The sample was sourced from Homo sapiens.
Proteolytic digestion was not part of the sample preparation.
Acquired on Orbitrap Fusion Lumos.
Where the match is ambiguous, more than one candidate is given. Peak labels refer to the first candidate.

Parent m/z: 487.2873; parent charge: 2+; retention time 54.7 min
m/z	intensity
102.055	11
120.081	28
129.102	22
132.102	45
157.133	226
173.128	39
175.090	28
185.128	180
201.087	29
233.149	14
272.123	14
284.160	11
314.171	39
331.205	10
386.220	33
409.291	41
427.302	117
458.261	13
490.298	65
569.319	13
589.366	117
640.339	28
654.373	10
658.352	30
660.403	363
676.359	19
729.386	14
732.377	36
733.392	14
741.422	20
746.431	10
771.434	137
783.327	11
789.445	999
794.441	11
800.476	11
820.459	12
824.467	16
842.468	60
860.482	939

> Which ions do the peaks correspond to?
132.102 y1; 233.149 y2; 490.298 y4; 589.366 y5; 660.403 y6; 789.445 y7; 860.482 y8; 185.128 b2; 314.171 b3; 741.422 b7; 842.468 b8; 771.434 y7-H2O; 386.220 y7-H2O++; 824.467 b8-H2O; 157.133 a2; 201.087 int AE; 272.123 int AEA; 102.055 E immonium

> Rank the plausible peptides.
IAEAVRTTL
Match confidence: 0.99

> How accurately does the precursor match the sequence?
The m/z calculates to 487.2875, so the error is -0.4 ppm.

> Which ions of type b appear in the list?
b2, b3, b7 and b8.

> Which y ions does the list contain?
y1, y2, y4, y5, y6, y7 and y8.

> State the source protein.
T-complex protein 1 subunit eta (CCT7, Q99832), residues 32 to 40.